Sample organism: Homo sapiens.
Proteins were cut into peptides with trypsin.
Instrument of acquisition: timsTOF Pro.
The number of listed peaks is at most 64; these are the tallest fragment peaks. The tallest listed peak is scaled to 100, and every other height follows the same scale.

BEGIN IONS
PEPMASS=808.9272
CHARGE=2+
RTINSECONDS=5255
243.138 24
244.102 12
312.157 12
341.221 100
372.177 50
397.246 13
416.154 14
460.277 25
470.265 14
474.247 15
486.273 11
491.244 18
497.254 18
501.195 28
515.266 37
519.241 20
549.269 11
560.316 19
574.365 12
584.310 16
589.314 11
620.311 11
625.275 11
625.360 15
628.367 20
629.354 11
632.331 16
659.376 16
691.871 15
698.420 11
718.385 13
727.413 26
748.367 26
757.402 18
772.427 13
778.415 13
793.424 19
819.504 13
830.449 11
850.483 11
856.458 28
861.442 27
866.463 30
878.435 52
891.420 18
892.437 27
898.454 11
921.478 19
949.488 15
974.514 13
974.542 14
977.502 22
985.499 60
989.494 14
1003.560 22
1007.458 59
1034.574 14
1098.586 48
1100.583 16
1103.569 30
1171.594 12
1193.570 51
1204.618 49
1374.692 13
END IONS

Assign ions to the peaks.
  341.221 y3
  515.266 y4
  727.413 y6
  856.458 y7
  985.499 y8
  1098.586 y9
  1374.692 y11
  243.138 b2
  372.177 b3
  519.241 b4
  632.331 b5
  989.494 b8
  497.254 y4-H2O

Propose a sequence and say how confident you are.
IEEFLEEVLC[+71.0371]PPK
Probability: 90%

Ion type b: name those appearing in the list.
b2, b3, b4, b5 and b8.